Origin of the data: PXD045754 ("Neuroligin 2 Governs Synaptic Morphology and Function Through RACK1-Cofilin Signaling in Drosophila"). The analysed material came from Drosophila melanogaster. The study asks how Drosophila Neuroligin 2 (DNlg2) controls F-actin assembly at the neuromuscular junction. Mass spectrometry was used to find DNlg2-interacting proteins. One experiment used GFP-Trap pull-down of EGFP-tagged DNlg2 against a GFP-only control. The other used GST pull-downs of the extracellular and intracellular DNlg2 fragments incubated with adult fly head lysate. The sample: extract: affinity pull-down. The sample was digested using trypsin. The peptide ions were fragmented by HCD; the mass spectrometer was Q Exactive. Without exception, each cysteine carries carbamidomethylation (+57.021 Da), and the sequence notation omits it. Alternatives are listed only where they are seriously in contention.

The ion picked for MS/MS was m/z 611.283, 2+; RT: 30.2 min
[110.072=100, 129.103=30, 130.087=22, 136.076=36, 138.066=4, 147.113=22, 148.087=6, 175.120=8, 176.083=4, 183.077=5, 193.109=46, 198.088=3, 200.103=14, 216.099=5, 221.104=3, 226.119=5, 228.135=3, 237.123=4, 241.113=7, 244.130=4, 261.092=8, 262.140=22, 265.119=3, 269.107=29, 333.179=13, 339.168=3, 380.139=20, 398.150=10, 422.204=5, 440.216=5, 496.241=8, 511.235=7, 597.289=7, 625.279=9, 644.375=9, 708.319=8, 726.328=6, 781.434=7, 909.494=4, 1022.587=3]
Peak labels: 147.113 [y_1+ +K], 262.140 [y_2+ +D], 333.179 [y_3+ +A], 496.241 [y_4+ +Y], 597.289 [y_5+ +T], 269.107 [b_2+ +HM], 398.150 [b_3+ +E], 511.235 [b_4+ +L], 625.279 [b_5+ +N], 726.328 [b_6+ +T], 129.103 [y_1-H2O+], 130.087 [y_1-NH3+], 244.130 [y_2-H2O+], 380.139 [b_3-H2O+], 708.319 [b_6-H2O+], 241.113 [a_2+], 198.088 [int(NT-H2O)], 216.099 [int(NT)], 228.135 [int(LN)], 237.123 [int(TY-CO)], 261.092 [int(ME)], 265.119 [int(TY)], 110.072 [imm(H)], 136.076 [imm(Y)]
Sequence: HMELNTYADK (prob. 99%)
Mods: none
Chemical formula: C52H80N14O18S
Intensity explained: 75%
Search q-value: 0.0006